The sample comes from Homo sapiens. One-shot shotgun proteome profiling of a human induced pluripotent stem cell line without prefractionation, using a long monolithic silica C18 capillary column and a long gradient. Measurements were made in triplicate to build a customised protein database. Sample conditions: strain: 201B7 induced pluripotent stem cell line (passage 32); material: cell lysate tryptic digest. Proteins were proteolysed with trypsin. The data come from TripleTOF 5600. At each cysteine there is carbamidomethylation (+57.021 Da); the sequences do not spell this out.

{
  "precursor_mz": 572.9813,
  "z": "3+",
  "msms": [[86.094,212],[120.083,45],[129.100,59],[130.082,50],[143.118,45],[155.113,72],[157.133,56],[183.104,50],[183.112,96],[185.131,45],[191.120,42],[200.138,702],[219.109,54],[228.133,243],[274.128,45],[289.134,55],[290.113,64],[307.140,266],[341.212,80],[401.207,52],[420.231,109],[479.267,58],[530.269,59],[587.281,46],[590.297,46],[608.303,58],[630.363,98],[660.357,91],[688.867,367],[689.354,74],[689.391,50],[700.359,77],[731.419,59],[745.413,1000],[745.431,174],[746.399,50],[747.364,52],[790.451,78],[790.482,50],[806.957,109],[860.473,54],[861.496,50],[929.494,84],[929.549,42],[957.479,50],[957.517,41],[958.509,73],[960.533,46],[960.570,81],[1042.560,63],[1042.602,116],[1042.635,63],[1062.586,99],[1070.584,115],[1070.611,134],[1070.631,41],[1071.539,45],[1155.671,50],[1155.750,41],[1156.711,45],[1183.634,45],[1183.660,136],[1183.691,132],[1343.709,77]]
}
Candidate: NILGGTVFREPIICK (confidence 99%)
Mods: only the fixed ones | Intensity explained: 52% | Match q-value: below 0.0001 | Source protein: Isocitrate dehydrogenase [NADP], mitochondrial (IDH2, P48735) | Species: Homo sapiens | Precursor neutral mass: 1715.922 Da | Order taken from the database: N1-I2, G5-V7, F8-E10, P11-I12, C14-K15
Peaks accounted for: 307.140 is y2 +CK, 420.231 is y3 +I, 630.363 is y5 +PI, 1062.586 is y8 +FRE, 660.357 is y11^2 +GTV, 688.867 is y12^2 +G, 745.413 is y13^2 +L, 228.133 is b2 +NI, 341.212 is b3 +L, 129.100 is y1-H2O, 289.134 is y2-H2O, 290.113 is y2-NH3, 200.138 is a2, 530.269 is internal FREP, 86.094 is imm. L/I, 120.083 is imm. F